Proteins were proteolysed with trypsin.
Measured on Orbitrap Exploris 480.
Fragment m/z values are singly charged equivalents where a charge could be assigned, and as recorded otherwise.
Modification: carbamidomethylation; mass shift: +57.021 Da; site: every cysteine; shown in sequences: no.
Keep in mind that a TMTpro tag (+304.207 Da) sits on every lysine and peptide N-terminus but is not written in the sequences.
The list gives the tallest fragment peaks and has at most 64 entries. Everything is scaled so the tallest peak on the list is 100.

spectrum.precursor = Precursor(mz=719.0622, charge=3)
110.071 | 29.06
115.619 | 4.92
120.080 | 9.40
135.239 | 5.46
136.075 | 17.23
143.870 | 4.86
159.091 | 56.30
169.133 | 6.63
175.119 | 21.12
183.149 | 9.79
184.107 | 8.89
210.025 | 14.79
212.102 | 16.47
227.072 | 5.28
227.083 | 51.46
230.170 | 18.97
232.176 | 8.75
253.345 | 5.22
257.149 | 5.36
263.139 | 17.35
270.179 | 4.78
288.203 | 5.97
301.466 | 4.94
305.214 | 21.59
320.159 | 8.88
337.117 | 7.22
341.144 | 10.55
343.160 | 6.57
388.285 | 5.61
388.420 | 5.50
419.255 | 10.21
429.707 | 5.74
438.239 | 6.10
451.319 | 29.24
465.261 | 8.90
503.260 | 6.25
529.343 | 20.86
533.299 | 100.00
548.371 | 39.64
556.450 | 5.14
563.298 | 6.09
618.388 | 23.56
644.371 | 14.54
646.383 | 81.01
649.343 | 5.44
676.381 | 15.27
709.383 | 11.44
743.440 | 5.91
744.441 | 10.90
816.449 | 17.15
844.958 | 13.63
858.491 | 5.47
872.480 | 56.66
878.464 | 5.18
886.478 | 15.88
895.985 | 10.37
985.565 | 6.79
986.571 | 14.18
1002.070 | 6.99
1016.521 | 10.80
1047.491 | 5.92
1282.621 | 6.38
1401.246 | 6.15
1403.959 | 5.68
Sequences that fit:
  NNIANPNQIEVDQLLR [near certain, 99%]
Precursor mass error: -3.2 ppm
Bonds covered: 10 of 15
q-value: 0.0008
Neutral mass: 2154.165 Da
Residues the ladder does not order: A4-Q8, Q13-L14
Ion assignments:
110.071 | 29.06 n/a
115.619 | 4.92 n/a
120.080 | 9.40 n/a
135.239 | 5.46 n/a
136.075 | 17.23 n/a
143.870 | 4.86 n/a
159.091 | 56.30 n/a
169.133 | 6.63 n/a
175.119 | 21.12 y1
183.149 | 9.79 n/a
184.107 | 8.89 n/a
210.025 | 14.79 n/a
212.102 | 16.47 n/a
227.072 | 5.28 n/a
227.083 | 51.46 n/a
230.170 | 18.97 n/a
232.176 | 8.75 n/a
253.345 | 5.22 n/a
257.149 | 5.36 n/a
263.139 | 17.35 n/a
270.179 | 4.78 n/a
288.203 | 5.97 y2
301.466 | 4.94 n/a
305.214 | 21.59 whole tag
320.159 | 8.88 n/a
337.117 | 7.22 n/a
341.144 | 10.55 n/a
343.160 | 6.57 internal VDQ
388.285 | 5.61 n/a
388.420 | 5.50 n/a
419.255 | 10.21 b1
429.707 | 5.74 n/a
438.239 | 6.10 n/a
451.319 | 29.24 n/a
465.261 | 8.90 n/a
503.260 | 6.25 n/a
529.343 | 20.86 y4
533.299 | 100.00 b2
548.371 | 39.64 n/a
556.450 | 5.14 n/a
563.298 | 6.09 n/a
618.388 | 23.56 a3
644.371 | 14.54 y5
646.383 | 81.01 b3
649.343 | 5.44 n/a
676.381 | 15.27 n/a
709.383 | 11.44 n/a
743.440 | 5.91 y6
744.441 | 10.90 n/a
816.449 | 17.15 n/a
844.958 | 13.63 n/a
858.491 | 5.47 n/a
872.480 | 56.66 y7
878.464 | 5.18 n/a
886.478 | 15.88 n/a
895.985 | 10.37 n/a
985.565 | 6.79 y8
986.571 | 14.18 n/a
1002.070 | 6.99 n/a
1016.521 | 10.80 n/a
1047.491 | 5.92 n/a
1282.621 | 6.38 n/a
1401.246 | 6.15 n/a
1403.959 | 5.68 n/a